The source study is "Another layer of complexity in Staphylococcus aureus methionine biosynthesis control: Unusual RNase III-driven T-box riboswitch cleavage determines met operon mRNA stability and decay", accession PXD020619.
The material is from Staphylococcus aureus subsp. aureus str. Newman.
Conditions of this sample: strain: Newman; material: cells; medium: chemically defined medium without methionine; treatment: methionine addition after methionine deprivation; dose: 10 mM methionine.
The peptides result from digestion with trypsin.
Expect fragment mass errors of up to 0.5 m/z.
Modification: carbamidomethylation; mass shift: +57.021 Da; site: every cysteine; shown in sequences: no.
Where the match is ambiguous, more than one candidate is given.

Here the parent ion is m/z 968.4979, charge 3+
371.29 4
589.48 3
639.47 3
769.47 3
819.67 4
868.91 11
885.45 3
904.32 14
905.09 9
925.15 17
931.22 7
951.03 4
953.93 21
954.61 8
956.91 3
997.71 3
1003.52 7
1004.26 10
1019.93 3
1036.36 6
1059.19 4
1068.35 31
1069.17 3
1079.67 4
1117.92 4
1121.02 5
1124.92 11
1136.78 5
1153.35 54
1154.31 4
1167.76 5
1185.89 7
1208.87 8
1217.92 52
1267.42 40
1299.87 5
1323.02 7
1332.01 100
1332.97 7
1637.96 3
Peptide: IQEVEGLEVVAVNDLTDDDM[Oxidation]LAHLLK[Label:13C(6)15N(2)] (98%)
Formula: C119[13C]6H207N29[15N]2O45S
Theoretical neutral mass: 2902.4725 Da
Explained intensity: 77%
Bonds covered: 11 of 25
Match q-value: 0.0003
Labelled peaks:
  589.48 y5
  1637.96 y14
  819.67 y14²⁺
  868.91 y15²⁺
  953.93 y17²⁺
  1003.52 y18²⁺
  1068.35 y19²⁺
  1124.92 y20²⁺
  1153.35 y21²⁺
  1217.92 y22²⁺
  1267.42 y23²⁺
  1332.01 y24²⁺
  371.29 b3
  769.47 b7
  997.71 b9
  1167.76 b11
  1059.19 y19-H2O²⁺
  904.32 y16²⁺ or b17-H2O²⁺
  925.15 y25-H2O³⁺ or y25-NH3³⁺